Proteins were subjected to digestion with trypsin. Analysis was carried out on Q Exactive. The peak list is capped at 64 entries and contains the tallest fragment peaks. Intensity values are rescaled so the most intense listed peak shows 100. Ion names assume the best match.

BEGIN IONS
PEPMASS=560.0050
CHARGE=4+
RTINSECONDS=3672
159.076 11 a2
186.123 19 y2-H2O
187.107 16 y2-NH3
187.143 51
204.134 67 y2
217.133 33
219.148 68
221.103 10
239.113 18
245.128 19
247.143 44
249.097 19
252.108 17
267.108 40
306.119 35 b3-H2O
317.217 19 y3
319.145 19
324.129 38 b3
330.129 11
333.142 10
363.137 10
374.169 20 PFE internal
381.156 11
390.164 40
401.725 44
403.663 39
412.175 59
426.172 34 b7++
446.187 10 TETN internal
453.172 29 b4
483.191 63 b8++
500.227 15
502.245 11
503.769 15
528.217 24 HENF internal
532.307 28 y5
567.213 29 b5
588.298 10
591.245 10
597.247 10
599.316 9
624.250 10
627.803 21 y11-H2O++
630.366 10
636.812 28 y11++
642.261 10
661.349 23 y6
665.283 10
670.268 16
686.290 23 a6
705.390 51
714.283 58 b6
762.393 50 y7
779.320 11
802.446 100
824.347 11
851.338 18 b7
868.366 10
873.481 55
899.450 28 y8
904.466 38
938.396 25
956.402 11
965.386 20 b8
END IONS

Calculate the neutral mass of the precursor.
(m/z − 1.00728) × 4 = 2235.991 Da.

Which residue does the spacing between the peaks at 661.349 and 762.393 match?
Difference 101.044, in line with threonine (T) (residue mass 101.048).

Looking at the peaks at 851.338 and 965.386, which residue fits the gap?
Observed 114.048, residue mass 114.043, matched to asparagine (N).

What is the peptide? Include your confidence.
GEHENFHNPFEHTETNIGK
Reliability: very high

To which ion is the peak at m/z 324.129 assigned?
m/z 324.129 is b3: the first 3 residues (GEH), charge 1+.